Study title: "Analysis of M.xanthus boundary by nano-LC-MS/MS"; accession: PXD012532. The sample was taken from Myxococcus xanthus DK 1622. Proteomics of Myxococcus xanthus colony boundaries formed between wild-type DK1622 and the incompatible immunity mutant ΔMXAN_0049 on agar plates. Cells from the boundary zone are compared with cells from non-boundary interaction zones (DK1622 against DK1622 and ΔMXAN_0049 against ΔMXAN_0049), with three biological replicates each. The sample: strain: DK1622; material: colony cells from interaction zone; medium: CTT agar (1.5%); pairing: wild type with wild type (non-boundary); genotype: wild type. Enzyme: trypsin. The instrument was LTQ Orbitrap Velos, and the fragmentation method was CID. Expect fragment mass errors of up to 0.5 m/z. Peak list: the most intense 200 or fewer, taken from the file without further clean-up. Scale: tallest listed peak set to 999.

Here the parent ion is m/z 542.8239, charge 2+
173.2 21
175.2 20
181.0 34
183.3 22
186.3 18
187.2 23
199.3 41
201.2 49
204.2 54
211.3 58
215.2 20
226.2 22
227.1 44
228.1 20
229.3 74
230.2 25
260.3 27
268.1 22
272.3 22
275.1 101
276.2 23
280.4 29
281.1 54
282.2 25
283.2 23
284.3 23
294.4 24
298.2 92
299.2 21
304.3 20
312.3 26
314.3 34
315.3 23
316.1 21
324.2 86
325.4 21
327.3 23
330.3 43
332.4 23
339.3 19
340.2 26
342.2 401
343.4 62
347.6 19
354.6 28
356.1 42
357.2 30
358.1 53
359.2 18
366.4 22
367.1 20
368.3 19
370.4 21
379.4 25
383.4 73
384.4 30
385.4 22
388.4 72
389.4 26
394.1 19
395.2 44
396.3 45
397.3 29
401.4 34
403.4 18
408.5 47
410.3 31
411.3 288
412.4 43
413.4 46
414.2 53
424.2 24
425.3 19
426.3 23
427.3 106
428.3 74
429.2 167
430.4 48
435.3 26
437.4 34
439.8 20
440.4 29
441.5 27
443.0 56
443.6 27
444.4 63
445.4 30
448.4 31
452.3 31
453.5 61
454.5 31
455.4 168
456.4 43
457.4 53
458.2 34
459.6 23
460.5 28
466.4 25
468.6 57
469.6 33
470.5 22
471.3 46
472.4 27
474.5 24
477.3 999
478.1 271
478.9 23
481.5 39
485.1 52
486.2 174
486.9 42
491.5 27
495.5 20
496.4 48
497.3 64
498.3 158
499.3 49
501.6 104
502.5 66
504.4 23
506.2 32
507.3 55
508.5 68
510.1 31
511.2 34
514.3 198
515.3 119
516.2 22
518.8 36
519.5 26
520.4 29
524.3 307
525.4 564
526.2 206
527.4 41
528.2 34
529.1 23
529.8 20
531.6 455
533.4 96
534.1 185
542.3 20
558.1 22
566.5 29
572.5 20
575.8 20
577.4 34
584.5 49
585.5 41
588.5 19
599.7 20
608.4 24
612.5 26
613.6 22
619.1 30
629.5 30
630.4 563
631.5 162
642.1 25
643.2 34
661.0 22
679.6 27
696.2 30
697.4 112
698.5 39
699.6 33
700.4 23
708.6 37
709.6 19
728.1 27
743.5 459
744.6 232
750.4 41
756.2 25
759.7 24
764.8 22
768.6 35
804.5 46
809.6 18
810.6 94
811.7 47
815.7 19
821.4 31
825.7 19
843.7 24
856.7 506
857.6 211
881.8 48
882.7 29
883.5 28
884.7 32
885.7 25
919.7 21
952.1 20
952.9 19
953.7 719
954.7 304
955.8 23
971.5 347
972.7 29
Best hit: MPLLELIAGK
Chance of being right: 0.99
Mods: none | Chemical formula: C50H89N11O13S | Calculated mass: 1083.6362 Da | Precursor mass error: -2.7 ppm | Intensity explained: 39% | Bond coverage: 7 of 9 | Residues whose order the peaks leave open: E5-L6, G9-K10
Explained peaks:
204.2 y2+
275.1 y3+
324.2 b3-H2O+
342.2 b3+
427.3 a4+
455.4 b4+
456.4 b4+ iso1
477.3 y9++
534.1 parent-H2O++
630.4 y6+
631.5 y6+ iso1
697.4 b6+
698.5 b6+ iso1
743.5 y7+
744.6 y7+ iso1
810.6 b7+
811.7 b7+ iso1
856.7 y8+
857.6 y8+ iso1
953.7 y9+
954.7 y9+ iso1